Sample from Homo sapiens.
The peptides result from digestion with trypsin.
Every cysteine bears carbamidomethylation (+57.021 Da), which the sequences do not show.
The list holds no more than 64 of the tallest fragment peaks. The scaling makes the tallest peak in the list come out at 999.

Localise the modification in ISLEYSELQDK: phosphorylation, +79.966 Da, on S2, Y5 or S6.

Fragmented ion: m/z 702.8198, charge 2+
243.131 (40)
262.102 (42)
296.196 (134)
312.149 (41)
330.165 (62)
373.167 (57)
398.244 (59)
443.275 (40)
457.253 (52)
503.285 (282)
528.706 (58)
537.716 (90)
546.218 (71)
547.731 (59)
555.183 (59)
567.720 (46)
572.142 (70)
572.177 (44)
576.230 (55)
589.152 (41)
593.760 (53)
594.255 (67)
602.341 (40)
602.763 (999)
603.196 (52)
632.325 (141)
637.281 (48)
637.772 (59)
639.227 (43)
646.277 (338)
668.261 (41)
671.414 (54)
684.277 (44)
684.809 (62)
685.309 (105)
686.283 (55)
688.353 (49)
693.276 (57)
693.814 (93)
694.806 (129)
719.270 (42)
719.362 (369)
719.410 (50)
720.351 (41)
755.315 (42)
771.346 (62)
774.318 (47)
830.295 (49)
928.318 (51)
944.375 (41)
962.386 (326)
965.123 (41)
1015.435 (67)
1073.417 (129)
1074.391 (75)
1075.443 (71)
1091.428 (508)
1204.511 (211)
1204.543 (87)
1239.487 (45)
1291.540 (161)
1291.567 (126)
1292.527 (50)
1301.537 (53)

Localized to Y5: ISLEY(+79.97)SELQDK. Y5 accounts for b(5) at 686.283 and y(6) at 719.362, which S6 cannot do. The ions y(9)(2+) at 602.763, y(7) at 962.386 and y(8) at 1091.428 fit Y5 and not S2.

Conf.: near certain
Peak identities:
ion	m/z
y(4)	503.285
y(5)	632.325
y(6)	719.362
y(7)	962.386
y(8)	1091.428
y(8)(2+)	546.218
y(9)	1204.511
y(9)(2+)	602.763
y(10)	1291.540
y(10)(2+)	646.277
b(5)	686.283
b(8)	1015.435
y(3)-NH3	373.167
y(7)-H2O	944.375
y(8)-H2O	1073.417
y(8)-NH3	1074.391
y(9)-H2O(2+)	593.760
y(9)-NH3(2+)	594.255
y(10)-H2O(2+)	637.281
y(10)-NH3(2+)	637.772
b(3)-H2O	296.196
b(5)-H2O	668.261
p-H2O(2+)	693.814
SLE internal	330.165
EY(+79.97)SE internal	589.152